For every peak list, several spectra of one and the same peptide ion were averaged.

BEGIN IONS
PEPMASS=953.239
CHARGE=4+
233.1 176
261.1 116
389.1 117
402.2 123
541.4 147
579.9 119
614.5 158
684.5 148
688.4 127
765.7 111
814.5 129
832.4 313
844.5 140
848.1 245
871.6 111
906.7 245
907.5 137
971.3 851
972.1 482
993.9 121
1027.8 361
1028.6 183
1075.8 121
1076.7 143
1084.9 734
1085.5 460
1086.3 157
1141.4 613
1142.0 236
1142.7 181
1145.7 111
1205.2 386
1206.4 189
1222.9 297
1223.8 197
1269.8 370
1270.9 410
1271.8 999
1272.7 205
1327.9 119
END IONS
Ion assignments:
| m/z | ion |
|---|---|
| 402.2 | y4 |
| 541.4 | b5 |
| 614.5 | y6 |
| 688.4 | b6 |
| 765.7 | b14^2 |
| 814.5 | b8-H2O or y15^2 |
| 832.4 | b8 |
| 844.5 | y8 |
| 848.1 | y23^3 |
| 906.7 | y17^2 |
| 971.3 | y18^2 |
| 993.9 | y27^3 |
| 1027.8 | y19^2 |
| 1075.8 | y20-H2O^2 |
| 1084.9 | y20^2 |
| 1141.4 | y21^2 |
| 1145.7 | y11 |
| 1222.9 | y22^2 |
| 1269.8 | b12 |
| 1270.9 | y23^2 |
Best candidate: KGELLFSGPPDQPYLNIEAIRNPDATEDDVIAGVR
Reliability: 0.90
Could also be: nothing close
PTMs: none
Elemental formula: C168H265N45O56
Matched intensity: 54%
Backbone bonds with an ion: 14 of 34
From protein: Translocation and assembly module subunit TamB (tamB, P39321)

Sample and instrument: Species of origin: Escherichia coli. Peptides were fragmented with HCD. Fragments were measured at unit resolution, so match them within 0.5 m/z.